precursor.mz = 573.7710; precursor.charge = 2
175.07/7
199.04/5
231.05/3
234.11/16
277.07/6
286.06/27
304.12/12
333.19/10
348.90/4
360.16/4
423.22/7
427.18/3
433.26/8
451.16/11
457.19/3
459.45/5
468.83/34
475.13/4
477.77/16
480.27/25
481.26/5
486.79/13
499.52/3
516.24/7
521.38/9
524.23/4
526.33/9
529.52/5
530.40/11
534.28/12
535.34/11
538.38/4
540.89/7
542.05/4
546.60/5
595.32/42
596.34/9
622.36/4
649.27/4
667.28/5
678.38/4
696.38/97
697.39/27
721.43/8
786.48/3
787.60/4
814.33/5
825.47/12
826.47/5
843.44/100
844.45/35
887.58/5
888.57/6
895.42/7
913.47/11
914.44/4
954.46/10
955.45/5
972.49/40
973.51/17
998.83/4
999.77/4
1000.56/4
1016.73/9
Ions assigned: y2 (234.11), y3 (333.19), y4 (480.27), y5 (595.32), y6 (696.38), y7 (843.44), y8 (972.49), y8(2+) (486.79), y9(2+) (530.40), b2 (175.07), b3 (304.12), b4 (451.16), b6 (667.28), b7 (814.33), b8 (913.47), b9 (1000.56), y6-18 (678.38), y7-18 (825.47), y8-18 (954.46), y8-18(2+) (477.77), y9-18(2+) (521.38), b3-18 (286.06), b4-18 (433.26), b5-18 (534.28), b6-18 (649.27), b8-18 (895.42), a4 (423.22), a5 (524.23), y4 iso1 (481.26), y5 iso1 (596.34), y6 iso1 (697.39), y7 iso1 (844.45), b8 iso1 (914.44), y8 iso1 (973.51)
Likeliest peptide: SSEFTDFVSK
Reliability: 99%
Modified residues: none; Formula: C51H75N11O19; Mass error: +2.9 ppm; Intensity explained: 77%; Backbone bonds with an ion: 9 of 9; Protein match: Uncharacterized protein (mhp493, Q600G2); Location: 83-92; Measured neutral mass: 1145.527 Da

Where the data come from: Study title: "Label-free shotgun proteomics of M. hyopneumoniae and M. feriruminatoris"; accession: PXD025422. Organisms in this study: Mesomycoplasma hyopneumoniae 232 and Mycoplasma feriruminatoris. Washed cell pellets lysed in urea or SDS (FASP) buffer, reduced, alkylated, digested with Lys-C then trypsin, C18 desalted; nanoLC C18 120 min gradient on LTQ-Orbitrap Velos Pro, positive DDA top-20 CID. Conditions of this sample: strain: 232; material: cells; medium: Hayflick medium without glucose with 0.5% sodium pyruvate; time: 48 h growth. The protease here was trypsin. Note that the data were acquired on LTQ Orbitrap Velos with CID fragmentation. MS2 resolution: low (0.5 m/z tolerance).